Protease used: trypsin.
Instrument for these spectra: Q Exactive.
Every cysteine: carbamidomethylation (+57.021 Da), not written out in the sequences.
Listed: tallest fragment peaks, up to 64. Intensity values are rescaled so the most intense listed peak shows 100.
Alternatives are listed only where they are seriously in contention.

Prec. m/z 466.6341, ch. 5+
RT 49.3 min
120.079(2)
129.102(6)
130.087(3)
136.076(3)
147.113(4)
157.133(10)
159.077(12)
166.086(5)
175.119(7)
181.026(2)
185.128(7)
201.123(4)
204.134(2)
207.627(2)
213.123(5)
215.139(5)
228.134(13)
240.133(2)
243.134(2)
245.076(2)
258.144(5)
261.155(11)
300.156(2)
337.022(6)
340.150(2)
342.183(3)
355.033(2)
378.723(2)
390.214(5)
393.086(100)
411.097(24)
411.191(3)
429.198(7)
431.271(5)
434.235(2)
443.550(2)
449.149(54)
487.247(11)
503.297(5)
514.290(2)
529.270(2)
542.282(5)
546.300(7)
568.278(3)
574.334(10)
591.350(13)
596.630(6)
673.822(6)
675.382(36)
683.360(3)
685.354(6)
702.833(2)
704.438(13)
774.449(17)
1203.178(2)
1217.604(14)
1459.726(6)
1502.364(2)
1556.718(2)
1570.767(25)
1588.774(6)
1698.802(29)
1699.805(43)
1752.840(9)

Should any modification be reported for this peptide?
No.

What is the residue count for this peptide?
Peptide length = 19 residues.

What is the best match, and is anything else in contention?
ALEDLAQELEKENYHDQKR 0.99

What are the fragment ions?
- 175.119: y1
- 431.271: y3
- 546.300: y4
- 683.360: y5
- 342.183: y5^2
- 1217.604: y9
- 673.822: y10^2
- 1459.726: y11
- 487.247: y11^3
- 1588.774: y12
- 596.630: y14^3
- 185.128: b2
- 429.198: b4
- 542.282: b5
- 207.627: y3-17^2
- 529.270: y4-17
- 1570.767: y12-18
- 1698.802: y13-18
- 1699.805: y13-17
- 411.191: b4-18
- 157.133: a2
- 514.290: a5
- 300.156: internal DLA
- 136.076: imm Y

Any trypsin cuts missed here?
Missed sites: 2, after K11 and K18.

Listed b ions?
b2, b4 and b5.